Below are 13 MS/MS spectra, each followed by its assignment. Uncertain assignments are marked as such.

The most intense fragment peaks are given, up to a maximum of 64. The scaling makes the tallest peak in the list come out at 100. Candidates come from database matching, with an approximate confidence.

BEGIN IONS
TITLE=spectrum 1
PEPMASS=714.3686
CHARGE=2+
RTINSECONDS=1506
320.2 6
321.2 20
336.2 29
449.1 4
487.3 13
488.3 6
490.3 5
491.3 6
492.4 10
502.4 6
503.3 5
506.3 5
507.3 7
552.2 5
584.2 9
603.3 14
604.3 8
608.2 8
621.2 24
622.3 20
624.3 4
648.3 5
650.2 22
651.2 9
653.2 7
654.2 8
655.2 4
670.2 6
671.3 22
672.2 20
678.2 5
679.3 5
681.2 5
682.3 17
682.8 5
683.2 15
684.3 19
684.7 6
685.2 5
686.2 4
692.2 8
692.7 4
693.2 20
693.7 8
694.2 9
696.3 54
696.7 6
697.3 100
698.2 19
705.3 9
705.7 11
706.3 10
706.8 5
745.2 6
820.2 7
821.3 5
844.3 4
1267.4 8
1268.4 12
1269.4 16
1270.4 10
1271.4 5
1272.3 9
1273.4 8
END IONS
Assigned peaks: 584.2 y5 | 608.2 b3 | 745.2 b4 | 844.3 b5 | 705.3 precursor-H2O^2
Best candidate: (+304.21)-SSEHVHSQGR (prob. 0.90)
Elemental formula: C52[13C]7H95N19[15N]2O20 | Share of listed intensity explained: 5% | Cleavages seen: 3 of 9 | Protein's organism: Homo sapiens | Precursor neutral mass: 1426.723 Da | Order not fixed by the main ion series: S1-E3, H6-R10

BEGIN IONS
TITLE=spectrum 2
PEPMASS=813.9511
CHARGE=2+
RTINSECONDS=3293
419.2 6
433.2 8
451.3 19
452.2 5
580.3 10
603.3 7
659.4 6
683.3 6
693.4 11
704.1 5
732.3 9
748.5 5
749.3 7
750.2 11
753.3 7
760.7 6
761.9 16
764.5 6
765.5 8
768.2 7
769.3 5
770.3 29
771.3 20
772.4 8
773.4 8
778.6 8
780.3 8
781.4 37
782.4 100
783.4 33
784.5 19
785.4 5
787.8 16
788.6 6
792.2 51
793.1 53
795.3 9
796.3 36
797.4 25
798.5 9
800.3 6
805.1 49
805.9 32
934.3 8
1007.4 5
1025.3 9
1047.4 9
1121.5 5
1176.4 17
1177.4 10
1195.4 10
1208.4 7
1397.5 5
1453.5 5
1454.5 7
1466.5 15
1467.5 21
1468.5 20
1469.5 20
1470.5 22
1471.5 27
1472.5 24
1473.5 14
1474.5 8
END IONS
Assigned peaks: 451.3 y1 | 580.3 y2 | 693.4 y3 | 1007.4 y6 | 1121.5 y7 | 1208.4 y8 | 419.2 b1 | 934.3 b6 | 1047.4 b7 | 1176.4 b8 | 433.2 y1-H2O | 603.3 b3-NH3 | 659.4 b4-H2O | 805.1 precursor-H2O^2 | 452.2 y1 iso1 | 1177.4 b8 iso1
Best candidate: (+304.21)-NSNGQELEK(+304.21) (prob. 0.90)
Elemental formula: C56[13C]14H117N15[15N]4O24 | Share of listed intensity explained: 18% | Cleavages seen: 6 of 8 | Protein's organism: Homo sapiens | Precursor neutral mass: 1625.888 Da | Order not fixed by the main ion series: G4-E6

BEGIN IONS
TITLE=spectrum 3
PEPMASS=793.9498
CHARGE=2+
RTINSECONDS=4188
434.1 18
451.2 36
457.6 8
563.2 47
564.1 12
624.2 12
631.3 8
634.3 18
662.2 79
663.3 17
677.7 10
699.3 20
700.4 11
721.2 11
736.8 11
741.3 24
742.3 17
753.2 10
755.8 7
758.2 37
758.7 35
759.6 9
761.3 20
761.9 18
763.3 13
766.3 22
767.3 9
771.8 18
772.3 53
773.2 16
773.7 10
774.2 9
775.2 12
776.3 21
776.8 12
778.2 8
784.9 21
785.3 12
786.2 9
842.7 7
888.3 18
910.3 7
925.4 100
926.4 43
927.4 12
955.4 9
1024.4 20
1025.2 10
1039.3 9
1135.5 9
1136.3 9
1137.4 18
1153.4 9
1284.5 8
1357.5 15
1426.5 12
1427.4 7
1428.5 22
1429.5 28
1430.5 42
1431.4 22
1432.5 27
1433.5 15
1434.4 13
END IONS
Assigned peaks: 451.2 y1 | 699.3 y3 | 925.4 y5 | 1024.4 y6 | 1153.4 y7 | 434.1 b1 | 563.2 b2 | 662.2 b3 | 888.3 b5 | 1135.5 y7-H2O | 741.3 b4-H2O | 634.3 a3 | 784.9 precursor-H2O^2 | 564.1 b2 iso1 | 663.3 b3 iso1 | 700.4 y3 iso1 | 926.4 y5 iso1
Best candidate: (+304.21)-EEVPEFTK(+304.21) (prob. 0.99)
Elemental formula: C60[13C]14H117N11[15N]4O22 | Share of listed intensity explained: 41% | Cleavages seen: 5 of 7 | Protein's organism: Homo sapiens | Precursor neutral mass: 1585.885 Da | Order not fixed by the main ion series: P4-E5, F6-T7

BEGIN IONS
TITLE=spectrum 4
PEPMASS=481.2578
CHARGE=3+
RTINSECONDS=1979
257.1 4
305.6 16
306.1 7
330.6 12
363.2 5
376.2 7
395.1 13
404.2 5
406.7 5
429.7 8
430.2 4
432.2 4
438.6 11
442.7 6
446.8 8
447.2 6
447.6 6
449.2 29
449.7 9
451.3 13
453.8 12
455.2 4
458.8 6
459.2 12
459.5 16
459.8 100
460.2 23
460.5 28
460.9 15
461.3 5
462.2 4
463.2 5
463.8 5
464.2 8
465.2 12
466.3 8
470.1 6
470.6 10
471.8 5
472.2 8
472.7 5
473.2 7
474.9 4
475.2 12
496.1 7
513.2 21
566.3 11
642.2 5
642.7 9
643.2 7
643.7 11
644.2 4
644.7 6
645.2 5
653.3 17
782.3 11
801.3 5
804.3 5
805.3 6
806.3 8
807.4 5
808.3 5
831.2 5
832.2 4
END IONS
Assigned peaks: 451.3 y1 | 566.3 y2 | 653.3 y3 | 782.3 y4 | 465.2 y5^2 | 376.2 b1 | 513.2 b2 | 330.6 b3^2 | 395.1 b4^2 | 438.6 b5^2 | 475.2 precursor-H2O^3
Best candidate: (+304.21)-AHM(+15.99)ESDK(+304.21) (prob. 0.99)
Elemental formula: C48[13C]14H102N12[15N]4O20S | Share of listed intensity explained: 21% | Cleavages seen: 6 of 6 | Protein's organism: Homo sapiens | Precursor neutral mass: 1440.752 Da | Order not fixed by the main ion series: none

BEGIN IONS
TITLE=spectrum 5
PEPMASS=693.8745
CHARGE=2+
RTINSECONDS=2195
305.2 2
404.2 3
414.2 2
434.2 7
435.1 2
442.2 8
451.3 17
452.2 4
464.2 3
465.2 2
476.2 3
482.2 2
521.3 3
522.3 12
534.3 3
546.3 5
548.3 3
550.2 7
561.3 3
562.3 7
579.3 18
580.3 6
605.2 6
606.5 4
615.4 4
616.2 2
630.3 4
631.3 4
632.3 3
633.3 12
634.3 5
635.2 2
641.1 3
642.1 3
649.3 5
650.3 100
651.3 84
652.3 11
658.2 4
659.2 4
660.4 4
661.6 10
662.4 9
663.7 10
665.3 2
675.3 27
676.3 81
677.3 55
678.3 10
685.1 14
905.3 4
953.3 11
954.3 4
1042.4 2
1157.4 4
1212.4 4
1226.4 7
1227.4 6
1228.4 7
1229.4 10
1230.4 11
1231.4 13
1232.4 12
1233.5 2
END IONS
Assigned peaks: 482.2 y4 | 953.3 y8 | 434.2 b1 | 521.3 b2 | 649.3 b3 | 905.3 b5 | 631.3 b3-H2O | 685.1 precursor-H2O^2 | 435.1 b1 iso1 | 954.3 y8 iso1
Best candidate: (+304.21)-ESQQQHGLR (prob. 0.90)
Elemental formula: C51[13C]7H96N18[15N]2O19 | Share of listed intensity explained: 8% | Cleavages seen: 4 of 8 | Protein's organism: Homo sapiens | Precursor neutral mass: 1385.734 Da | Order not fixed by the main ion series: H6-R9

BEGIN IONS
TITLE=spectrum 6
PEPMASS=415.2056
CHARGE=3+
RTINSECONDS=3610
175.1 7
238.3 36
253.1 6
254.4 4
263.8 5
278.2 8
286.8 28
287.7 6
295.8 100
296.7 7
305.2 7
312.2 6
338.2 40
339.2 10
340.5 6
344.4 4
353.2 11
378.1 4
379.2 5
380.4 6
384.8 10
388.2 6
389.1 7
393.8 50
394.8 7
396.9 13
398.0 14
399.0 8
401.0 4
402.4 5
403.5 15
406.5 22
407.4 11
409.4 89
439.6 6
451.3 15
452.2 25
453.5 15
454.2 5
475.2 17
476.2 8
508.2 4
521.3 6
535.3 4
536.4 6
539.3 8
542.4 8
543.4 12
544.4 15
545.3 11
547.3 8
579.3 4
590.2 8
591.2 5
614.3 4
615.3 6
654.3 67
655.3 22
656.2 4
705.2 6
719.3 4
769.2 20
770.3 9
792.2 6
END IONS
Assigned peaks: 175.1 y1 | 338.2 y2 | 475.2 y3 | 238.3 y3^2 | 590.2 y4 | 295.8 y4^2 | 705.2 y5 | 353.2 y5^2 | 792.2 y6 | 396.9 y6^2 | 452.2 b1 | 539.3 b2 | 654.3 b3 | 769.2 b4 | 535.3 b6^2 | 521.3 b2-H2O | 409.4 precursor-H2O^3 | 655.3 b3 iso1 | 770.3 b4 iso1
Best candidate: (+304.21)-FSDDHYR (prob. 0.99)
Elemental formula: C49[13C]7H79N13[15N]2O17 | Share of listed intensity explained: 54% | Cleavages seen: 6 of 6 | Protein's organism: Homo sapiens | Precursor neutral mass: 1242.595 Da | Order not fixed by the main ion series: none

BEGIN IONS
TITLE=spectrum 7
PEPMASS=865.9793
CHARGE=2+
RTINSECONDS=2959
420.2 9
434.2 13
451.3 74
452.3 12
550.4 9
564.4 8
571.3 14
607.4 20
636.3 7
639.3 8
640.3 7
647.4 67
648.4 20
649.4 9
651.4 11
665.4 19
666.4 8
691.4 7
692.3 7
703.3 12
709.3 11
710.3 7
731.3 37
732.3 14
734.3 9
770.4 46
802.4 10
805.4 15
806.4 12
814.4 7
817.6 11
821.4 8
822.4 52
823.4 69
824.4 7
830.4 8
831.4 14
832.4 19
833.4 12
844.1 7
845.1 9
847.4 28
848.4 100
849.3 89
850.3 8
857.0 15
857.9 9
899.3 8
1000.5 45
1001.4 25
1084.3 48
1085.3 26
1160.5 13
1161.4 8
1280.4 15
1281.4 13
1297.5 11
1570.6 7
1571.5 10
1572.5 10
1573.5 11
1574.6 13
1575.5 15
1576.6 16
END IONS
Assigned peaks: 451.3 y1 | 550.4 y2 | 647.4 y3 | 832.4 y5 | 1000.5 y7 | 1160.5 y8 | 1297.5 y9 | 434.2 b1 | 571.3 b2 | 731.3 b3 | 899.3 b5 | 1084.3 b7 | 1280.4 b9 | 814.4 y5-H2O | 703.3 a3 | 857.0 precursor-H2O^2 | 452.3 y1 iso1 | 648.4 y3 iso1 | 732.3 b3 iso1 | 833.4 y5 iso1 | 1001.4 y7 iso1 | 1085.3 b7 iso1 | 1161.4 y8 iso1 | 1281.4 b9 iso1
Best candidate: (+304.21)-EHC(+57.02)PAGQPVK(+304.21) (prob. 0.99)
Elemental formula: C63[13C]14H125N17[15N]4O21S | Share of listed intensity explained: 42% | Cleavages seen: 7 of 9 | Protein's organism: Homo sapiens | Precursor neutral mass: 1729.944 Da | Order not fixed by the main ion series: P4-A5, G6-Q7

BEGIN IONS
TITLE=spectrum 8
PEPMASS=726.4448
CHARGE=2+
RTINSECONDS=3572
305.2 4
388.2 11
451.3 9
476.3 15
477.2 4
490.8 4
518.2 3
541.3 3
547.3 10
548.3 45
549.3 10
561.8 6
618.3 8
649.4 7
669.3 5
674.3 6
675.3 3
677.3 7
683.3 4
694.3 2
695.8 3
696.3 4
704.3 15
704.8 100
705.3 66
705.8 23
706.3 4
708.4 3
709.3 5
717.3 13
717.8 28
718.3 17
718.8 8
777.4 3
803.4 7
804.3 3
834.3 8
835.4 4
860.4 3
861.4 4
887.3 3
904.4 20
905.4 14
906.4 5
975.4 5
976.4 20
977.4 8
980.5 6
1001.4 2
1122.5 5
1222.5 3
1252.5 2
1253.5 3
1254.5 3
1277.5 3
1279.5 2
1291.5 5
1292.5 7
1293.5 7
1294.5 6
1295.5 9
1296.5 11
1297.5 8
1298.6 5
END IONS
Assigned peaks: 451.3 y1 | 548.3 y2 | 704.8 y3 | 803.4 y4 | 649.4 b4 | 904.4 b6 | 887.3 b6-NH3 | 717.3 precursor-H2O^2 | 718.3 precursor-NH3^2 | 549.3 y2 iso1 | 804.3 y4 iso1 | 905.4 b6 iso1
Best candidate: (+304.21)-AGESVRPK(+304.21) (prob. 0.85)
Elemental formula: C51[13C]14H112N14[15N]4O18 | Share of listed intensity explained: 38% | Cleavages seen: 4 of 7 | Protein's organism: Homo sapiens | Precursor neutral mass: 1450.875 Da | Order not fixed by the main ion series: A1-S4

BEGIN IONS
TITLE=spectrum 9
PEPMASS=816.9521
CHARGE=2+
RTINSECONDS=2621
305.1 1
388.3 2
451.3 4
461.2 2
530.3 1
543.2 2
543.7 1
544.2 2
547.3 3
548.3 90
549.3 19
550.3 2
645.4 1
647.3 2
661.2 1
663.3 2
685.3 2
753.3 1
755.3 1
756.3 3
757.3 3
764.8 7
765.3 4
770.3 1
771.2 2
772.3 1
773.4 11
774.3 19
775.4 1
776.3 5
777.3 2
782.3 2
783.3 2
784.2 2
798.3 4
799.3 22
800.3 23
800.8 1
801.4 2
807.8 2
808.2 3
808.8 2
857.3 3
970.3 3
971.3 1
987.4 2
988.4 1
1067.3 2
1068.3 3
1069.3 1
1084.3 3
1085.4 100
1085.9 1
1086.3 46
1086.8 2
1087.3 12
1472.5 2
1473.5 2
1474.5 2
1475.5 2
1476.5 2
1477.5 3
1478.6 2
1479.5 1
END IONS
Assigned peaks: 451.3 y1 | 548.3 y2 | 663.3 y3 | 800.3 y4 | 857.3 y5 | 647.3 b3 | 776.3 b4 | 970.3 b6 | 1085.4 b7 | 782.3 y4-H2O | 1068.3 b7-NH3 | 807.8 precursor-H2O^2 | 549.3 y2 iso1 | 777.3 b4 iso1 | 971.3 b6 iso1 | 1069.3 b7-NH3 iso1
Best candidate: (+304.21)-RGEEGHDPK(+304.21) (prob. 0.99)
Elemental formula: C57[13C]14H115N17[15N]4O22 | Share of listed intensity explained: 57% | Cleavages seen: 6 of 8 | Protein's organism: Homo sapiens | Precursor neutral mass: 1631.890 Da | Order not fixed by the main ion series: R1-E3

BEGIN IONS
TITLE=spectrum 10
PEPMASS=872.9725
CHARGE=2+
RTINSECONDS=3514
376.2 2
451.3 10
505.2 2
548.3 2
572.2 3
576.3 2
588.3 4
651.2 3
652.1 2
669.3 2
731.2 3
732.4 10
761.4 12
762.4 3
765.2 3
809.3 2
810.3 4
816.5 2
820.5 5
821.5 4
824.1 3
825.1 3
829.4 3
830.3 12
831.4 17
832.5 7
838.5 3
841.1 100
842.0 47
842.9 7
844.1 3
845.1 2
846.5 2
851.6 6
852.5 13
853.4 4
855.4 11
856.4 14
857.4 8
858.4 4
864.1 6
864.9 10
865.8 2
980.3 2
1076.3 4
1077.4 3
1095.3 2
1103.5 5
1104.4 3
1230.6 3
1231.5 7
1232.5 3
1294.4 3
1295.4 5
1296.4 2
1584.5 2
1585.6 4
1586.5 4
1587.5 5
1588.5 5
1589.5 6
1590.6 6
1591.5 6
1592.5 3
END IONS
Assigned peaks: 451.3 y1 | 669.3 y3 | 855.4 y5 | 376.2 b1 | 576.3 b3 | 732.4 b5 | 1294.4 b11 | 505.2 y2-NH3 | 838.5 y5-NH3 | 548.3 a3 | 864.1 precursor-H2O^2 | 864.9 precursor-NH3^2
Best candidate: (+304.21)-AAEGVSAADM(+15.99)AK(+304.21) (prob. 0.70)
Precursor neutral mass: 1743.930 Da

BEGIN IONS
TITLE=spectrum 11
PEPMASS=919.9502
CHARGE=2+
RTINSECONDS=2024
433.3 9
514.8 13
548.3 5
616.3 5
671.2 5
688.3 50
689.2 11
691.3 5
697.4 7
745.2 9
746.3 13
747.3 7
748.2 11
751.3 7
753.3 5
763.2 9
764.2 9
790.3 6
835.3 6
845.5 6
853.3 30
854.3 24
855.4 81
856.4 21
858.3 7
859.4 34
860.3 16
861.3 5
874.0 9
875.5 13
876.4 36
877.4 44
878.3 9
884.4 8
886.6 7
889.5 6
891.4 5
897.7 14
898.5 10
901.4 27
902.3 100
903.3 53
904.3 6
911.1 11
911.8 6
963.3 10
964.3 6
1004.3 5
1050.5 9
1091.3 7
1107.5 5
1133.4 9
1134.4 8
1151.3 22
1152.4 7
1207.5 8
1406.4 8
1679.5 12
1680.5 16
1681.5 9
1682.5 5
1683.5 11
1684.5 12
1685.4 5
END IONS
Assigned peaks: 688.3 y7 | 876.4 y9 | 1004.3 y10 | 1091.3 y11 | 1406.4 y14 | 433.3 b1 | 748.2 b4 | 835.3 b5 | 963.3 b6 | 1050.5 b7 | 1151.3 b8 | 671.2 y7-NH3 | 858.3 y9-H2O | 616.3 b3-H2O | 1133.4 b8-H2O | 911.1 precursor-H2O^2 | 689.2 y7 iso1 | 964.3 b6 iso1 | 1152.4 b8 iso1
Best candidate: (+304.21)-QNSNSQSTPGSSGQR (prob. 0.90)
Elemental formula: C65[13C]7H120N24[15N]2O30 | Share of listed intensity explained: 24% | Cleavages seen: 6 of 14 | Precursor neutral mass: 1837.886 Da | Order not fixed by the main ion series: N2-N4, P9-R15

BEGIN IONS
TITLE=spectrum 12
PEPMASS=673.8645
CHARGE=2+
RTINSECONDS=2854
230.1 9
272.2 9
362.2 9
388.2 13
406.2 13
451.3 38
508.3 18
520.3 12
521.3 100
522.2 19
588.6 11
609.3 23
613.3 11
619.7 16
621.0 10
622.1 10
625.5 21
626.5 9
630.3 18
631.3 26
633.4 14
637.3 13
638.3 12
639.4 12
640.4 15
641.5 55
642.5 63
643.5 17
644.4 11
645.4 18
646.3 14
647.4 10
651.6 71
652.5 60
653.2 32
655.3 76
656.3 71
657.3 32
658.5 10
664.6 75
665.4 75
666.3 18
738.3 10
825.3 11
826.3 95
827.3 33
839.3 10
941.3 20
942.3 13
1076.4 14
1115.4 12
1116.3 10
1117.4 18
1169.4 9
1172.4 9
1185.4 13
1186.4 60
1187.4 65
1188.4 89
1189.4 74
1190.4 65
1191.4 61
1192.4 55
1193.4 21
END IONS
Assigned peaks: 451.3 y1 | 508.3 y2 | 609.3 y3 | 826.3 y5 | 941.3 y6 | 406.2 b1 | 521.3 b2 | 738.3 b4 | 839.3 b5 | 664.6 precursor-H2O^2 | 522.2 b2 iso1 | 827.3 y5 iso1 | 942.3 y6 iso1
Best candidate: (+304.21)-TDGC(+57.02)TGK(+304.21) (prob. 0.98)
Elemental formula: C43[13C]14H97N11[15N]4O19S | Share of listed intensity explained: 24% | Cleavages seen: 5 of 6 | Protein's organism: Homo sapiens | Precursor neutral mass: 1345.714 Da | Order not fixed by the main ion series: G3-C4

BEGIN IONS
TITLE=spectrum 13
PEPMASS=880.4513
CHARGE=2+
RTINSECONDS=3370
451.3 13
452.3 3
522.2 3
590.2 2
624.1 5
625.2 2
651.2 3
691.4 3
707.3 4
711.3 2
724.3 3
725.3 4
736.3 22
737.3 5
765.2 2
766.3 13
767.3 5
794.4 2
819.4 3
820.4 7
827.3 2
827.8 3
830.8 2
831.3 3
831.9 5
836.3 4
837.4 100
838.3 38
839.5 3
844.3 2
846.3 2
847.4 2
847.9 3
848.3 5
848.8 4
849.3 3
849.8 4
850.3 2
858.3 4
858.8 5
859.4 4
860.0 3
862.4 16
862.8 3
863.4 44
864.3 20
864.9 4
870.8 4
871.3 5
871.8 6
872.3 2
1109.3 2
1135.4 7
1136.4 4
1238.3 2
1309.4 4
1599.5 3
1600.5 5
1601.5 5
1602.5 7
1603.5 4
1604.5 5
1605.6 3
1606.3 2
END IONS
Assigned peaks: 451.3 y1 | 522.2 y2 | 651.2 y3 | 707.3 b3 | 452.3 y1 iso1
Best candidate: (+304.21)-C(+57.02)IEC(+57.02)NQEAK(+304.21) (prob. 0.90)
Elemental formula: C60[13C]14H124N16[15N]4O24S2 | Share of listed intensity explained: 5% | Cleavages seen: 4 of 8 | Protein's organism: Homo sapiens | Precursor neutral mass: 1758.888 Da | Order not fixed by the main ion series: C1-E3, C4-Q6

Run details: The analysed material came from Homo sapiens. Protein cleavage by trypsin. The mass spectrometer used was Orbitrap Fusion Lumos, with CID as the fragmentation method. Fragment tolerance: 0.5 m/z.